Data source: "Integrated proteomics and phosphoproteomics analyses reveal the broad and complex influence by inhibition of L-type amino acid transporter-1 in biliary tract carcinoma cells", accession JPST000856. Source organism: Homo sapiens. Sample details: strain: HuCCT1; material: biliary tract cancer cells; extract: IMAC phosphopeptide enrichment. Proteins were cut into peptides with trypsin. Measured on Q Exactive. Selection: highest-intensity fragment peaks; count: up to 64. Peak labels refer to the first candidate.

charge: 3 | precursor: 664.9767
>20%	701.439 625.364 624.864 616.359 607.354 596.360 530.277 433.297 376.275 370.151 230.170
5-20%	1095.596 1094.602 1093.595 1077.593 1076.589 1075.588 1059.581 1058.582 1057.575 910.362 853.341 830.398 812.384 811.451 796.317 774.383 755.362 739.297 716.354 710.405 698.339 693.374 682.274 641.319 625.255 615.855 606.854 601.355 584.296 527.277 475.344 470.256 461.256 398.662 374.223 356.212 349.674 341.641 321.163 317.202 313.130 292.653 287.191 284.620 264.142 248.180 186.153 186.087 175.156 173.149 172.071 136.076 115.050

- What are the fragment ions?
  136.076 imm(Y), 172.071 int GGG, 230.170 whole tag, 287.191 b1, 356.212 b2-H3PO4, 376.275 y1, 433.297 y2, 470.256 b4-H3PO4, 527.277 b5-H3PO4, 584.296 b6-H3PO4, 596.360 y3, 625.255 b5, 641.319 b7-H3PO4, 682.274 b6, 693.374 y4-NH3, 698.339 b8-H3PO4, 710.405 y4, 739.297 b7, 755.362 b9-H3PO4, 796.317 b8, 811.451 y5, 812.384 b10-H3PO4, 853.341 b9, 910.362 b10

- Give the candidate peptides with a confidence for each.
  (+229.16)-GS(+79.97)GGGGGGGGQGSTNYGK(+229.16)
Match confidence: 99%
Close rivals: none